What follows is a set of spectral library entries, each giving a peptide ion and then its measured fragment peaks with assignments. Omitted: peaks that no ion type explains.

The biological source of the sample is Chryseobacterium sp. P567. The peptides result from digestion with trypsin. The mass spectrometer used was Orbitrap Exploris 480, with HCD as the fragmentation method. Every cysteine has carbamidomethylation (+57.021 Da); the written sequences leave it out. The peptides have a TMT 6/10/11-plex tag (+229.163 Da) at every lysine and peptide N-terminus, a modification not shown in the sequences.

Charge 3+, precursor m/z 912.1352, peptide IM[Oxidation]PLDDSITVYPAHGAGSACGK
* 110.07/48.29% <immonium H>
* 136.08/27.75% <immonium Y>
* 230.17/100.00% <tag ion>
* 315.26/11.38% <a1>
* 343.25/8.72% <b1>
* 376.28/60.58% <y1>
* 490.29/10.88% <b2>
* 537.27/18.97% <y9^2+>
* 593.33/10.01% <y3>
* 621.31/20.38% <y11^2+>
* 702.84/20.74% <y12^2+>
* 751.39/14.05% <y5>
* 808.41/19.97% <y6>
* 815.45/10.32% <b5>
* 879.46/17.33% <y7>
* 894.44/14.90% <y16-17^2+>
* 930.48/10.14% <b6>
* 936.47/55.59% <y8>
* 1017.51/15.72% <b7>
* 1073.54/9.12% <y9>
* 1241.63/33.19% <y11>
* 1266.71/9.89% <b10-64>
Chance of being right: 0.99

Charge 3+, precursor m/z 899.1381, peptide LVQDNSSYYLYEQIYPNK
* 136.08/98.58% <immonium Y>
* 230.17/25.00% <tag ion>
* 240.10/5.65% <int. EQ-18>
* 249.16/10.24% <int. YL-28>
* 258.11/5.46% <int. EQ>
* 265.12/6.51% <int. YE-28>
* 277.15/8.79% <int. YL>
* 293.11/10.05% <int. YE>
* 294.19/9.08% <y3^2+>
* 299.14/2.77% <int. YY-28>
* 327.13/1.84% <int. YY>
* 343.25/4.18% <b1>
* 375.72/3.15% <y4^2+>
* 376.28/18.60% <y1>
* 406.19/1.98% <int. LYE>
* 421.17/7.88% <int. YEQ>
* 440.21/2.00% <int. YYL>
* 442.32/6.22% <b2>
* 473.29/2.01% <y2-17>
* 490.32/11.98% <y2>
* 534.25/1.69% <int. LYEQ>
* 570.39/5.26% <b3>
* 587.37/100.00% <y3>
* 685.41/9.52% <b4>
* 750.43/57.71% <y4>
* 799.45/4.68% <b5>
* 863.52/9.47% <y5>
* 886.48/6.95% <b6>
* 955.50/20.08% <b7-18>
* 973.51/19.36% <b7>
* 991.58/3.87% <y6>
* 1108.58/4.45% <a8>
* 1118.57/7.72% <b8-18>
* 1136.58/38.13% <b8>
* 1271.65/3.80% <a9>
* 1283.68/2.68% <y8>
* 1299.64/27.00% <b9>
* 1412.72/16.08% <b10>
Chance of being right: 0.99

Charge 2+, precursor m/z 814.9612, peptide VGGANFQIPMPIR
* 112.09/3.41% <immonium R-17>
* 120.08/28.96% <immonium F>
* 158.09/3.29% <y1-17>
* 175.12/36.63% <y1>
* 186.09/2.28% <int. GGA>
* 230.17/100.00% <tag ion>
* 271.18/4.56% <y2-17>
* 301.24/35.69% <a1>
* 329.24/34.35% <b1>
* 368.23/35.29% <y3-17>
* 385.26/9.59% <y3>
* 386.26/12.48% <b2>
* 390.18/2.30% <int. NFQ>
* 443.28/8.17% <b3>
* 486.32/5.98% <a4>
* 499.27/2.25% <y4-17>
* 514.32/9.56% <b4>
* 596.32/11.60% <y5-17>
* 613.35/26.98% <y5>
* 628.36/22.09% <b5>
* 726.43/4.96% <y6>
* 747.43/4.26% <a6>
* 775.43/11.71% <b6>
* 806.45/7.75% <p-17^2+>
* 854.49/5.13% <y7>
* 875.49/5.76% <a7>
* 903.49/37.09% <b7>
* 988.57/6.13% <a8>
* 1001.55/5.31% <y8>
* 1016.57/21.47% <b8>
* 1115.60/3.63% <y9>
* 1186.64/2.45% <y10>
* 1243.66/2.56% <y11>
* 1244.67/15.41% <b10>
* 1283.65/2.26% <y12-17>
* 1284.66/3.24% <y12-17 isotope>
* 1300.68/15.88% <y12>
Chance of being right: 0.99

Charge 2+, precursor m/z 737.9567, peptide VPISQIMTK
* 183.15/10.92% <int. PI-28>
* 211.14/5.14% <int. PI>
* 216.10/3.61% <int. SQ>
* 230.17/73.57% <tag ion>
* 298.18/3.36% <int. PIS>
* 301.24/56.50% <a1>
* 329.24/80.04% <b1>
* 376.28/13.42% <y1>
* 426.23/8.34% <int. PISQ>
* 426.29/3.45% <b2>
* 477.32/16.42% <y2>
* 511.38/3.00% <a3>
* 539.32/5.57% <int. PISQI>
* 539.38/6.64% <b3>
* 564.84/1.05% <y8-18^2+>
* 573.84/7.70% <y8^2+>
* 608.36/27.76% <y3>
* 626.41/3.36% <b4>
* 670.36/1.95% <int. PISQIM>
* 721.45/14.23% <y4>
* 726.47/1.96% <a5>
* 728.95/1.55% <p-18^2+>
* 729.44/1.42% <p-17^2+>
* 754.46/8.78% <b5>
* 832.48/1.71% <y5-17>
* 839.55/1.32% <a6>
* 849.50/6.51% <y5>
* 867.55/6.12% <b6>
* 918.53/1.50% <y6-18>
* 919.51/1.09% <y6-17>
* 936.54/23.98% <y6>
* 998.59/4.21% <b7>
* 1049.62/4.53% <y7>
* 1099.64/2.11% <b8>
* 1128.66/3.88% <y8-18>
* 1146.67/100.00% <y8>
Chance of being right: 0.99

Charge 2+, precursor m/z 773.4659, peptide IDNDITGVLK
* 230.08/1.31% <int. DN>
* 230.17/83.68% <tag ion>
* 315.26/21.23% <a1>
* 343.25/26.64% <b1>
* 345.10/4.11% <int. DND>
* 376.28/54.40% <y1>
* 458.19/1.28% <int. DNDI>
* 458.28/57.83% <b2>
* 489.36/40.47% <y2>
* 544.33/2.75% <a3>
* 572.32/9.59% <b3>
* 588.43/8.18% <y3>
* 645.45/31.12% <y4>
* 670.32/1.48% <b4-17>
* 687.35/100.00% <b4>
* 746.50/41.01% <y5>
* 764.46/19.46% <p-18^2+>
* 764.95/27.60% <p-17^2+>
* 800.43/25.52% <b5>
* 841.57/1.69% <y6-18>
* 859.58/42.96% <y6>
* 873.48/2.85% <a6>
* 883.47/4.15% <b6-18>
* 901.48/15.61% <b6>
* 940.49/2.89% <b7-18>
* 956.60/1.50% <y7-18>
* 958.50/29.73% <b7>
* 974.61/10.05% <y7>
* 1029.58/13.19% <a8>
* 1040.55/1.64% <b8-17>
* 1057.57/37.80% <b8>
* 1070.64/1.34% <y8-18>
* 1071.62/2.74% <y8-17>
* 1088.65/32.08% <y8>
* 1142.66/1.54% <a9>
* 1170.66/22.92% <b9>
* 1185.66/1.29% <y9-18>
* 1186.66/1.81% <y9-17>
* 1203.68/30.96% <y9>
Chance of being right: 0.99